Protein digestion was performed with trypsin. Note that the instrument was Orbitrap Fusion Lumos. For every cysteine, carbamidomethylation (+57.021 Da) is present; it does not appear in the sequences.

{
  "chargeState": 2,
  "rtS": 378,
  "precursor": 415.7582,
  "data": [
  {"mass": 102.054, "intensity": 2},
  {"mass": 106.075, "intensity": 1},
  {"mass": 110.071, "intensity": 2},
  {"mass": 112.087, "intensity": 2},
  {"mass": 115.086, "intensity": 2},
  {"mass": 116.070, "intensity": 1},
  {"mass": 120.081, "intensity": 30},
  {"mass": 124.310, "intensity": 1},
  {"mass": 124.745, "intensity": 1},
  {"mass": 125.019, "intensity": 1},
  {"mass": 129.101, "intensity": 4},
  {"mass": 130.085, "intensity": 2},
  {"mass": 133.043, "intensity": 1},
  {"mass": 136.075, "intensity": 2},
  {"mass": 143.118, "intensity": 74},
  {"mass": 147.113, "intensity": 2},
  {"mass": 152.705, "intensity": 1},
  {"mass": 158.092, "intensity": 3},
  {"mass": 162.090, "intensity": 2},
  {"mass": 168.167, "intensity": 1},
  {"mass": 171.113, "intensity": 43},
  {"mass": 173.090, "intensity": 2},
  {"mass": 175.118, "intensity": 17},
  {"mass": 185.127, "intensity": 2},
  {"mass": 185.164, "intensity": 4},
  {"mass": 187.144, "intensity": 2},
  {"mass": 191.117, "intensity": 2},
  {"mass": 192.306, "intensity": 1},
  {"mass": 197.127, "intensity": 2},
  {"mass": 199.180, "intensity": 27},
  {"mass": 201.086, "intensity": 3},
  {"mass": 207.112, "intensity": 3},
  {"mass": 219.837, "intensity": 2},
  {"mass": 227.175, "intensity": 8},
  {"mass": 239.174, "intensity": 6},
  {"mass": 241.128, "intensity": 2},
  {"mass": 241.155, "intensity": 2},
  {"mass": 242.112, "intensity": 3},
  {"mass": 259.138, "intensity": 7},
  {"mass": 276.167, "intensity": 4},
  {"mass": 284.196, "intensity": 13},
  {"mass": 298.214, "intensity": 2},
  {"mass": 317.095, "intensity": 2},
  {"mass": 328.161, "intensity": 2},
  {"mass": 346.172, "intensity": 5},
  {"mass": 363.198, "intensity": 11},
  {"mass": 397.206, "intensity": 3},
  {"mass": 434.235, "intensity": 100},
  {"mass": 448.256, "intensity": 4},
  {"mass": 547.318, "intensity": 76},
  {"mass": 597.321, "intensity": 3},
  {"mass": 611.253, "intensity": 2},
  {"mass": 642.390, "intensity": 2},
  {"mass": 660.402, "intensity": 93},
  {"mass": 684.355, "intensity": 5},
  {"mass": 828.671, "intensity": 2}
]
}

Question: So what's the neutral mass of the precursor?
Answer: Taking the proton mass 1.00728 off the m/z and then multiplying by 2 gives 829.502 Da.

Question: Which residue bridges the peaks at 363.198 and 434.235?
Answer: They sit 71.037 apart, and that matches alanine (A) (residue mass 71.037).

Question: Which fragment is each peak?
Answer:
  434.235 y4
  660.402 y6
  547.318 y5
  143.118 a2
  171.113 b2
  199.180 internal LI-CO
  175.118 y1
  284.196 b3
  363.198 y3
  227.175 internal LI
  259.138 y2-NH3
  346.172 y3-NH3
  276.167 y2
  158.092 y1-NH3
  298.214 internal LIA
  642.390 y6-H2O
  112.087 imm R-NH3
  185.127 internal IA

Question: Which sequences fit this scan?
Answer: AVLIASTR - high, 99%

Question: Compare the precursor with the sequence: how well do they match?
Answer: Calculated m/z 415.7584 implies an error of -0.4 ppm.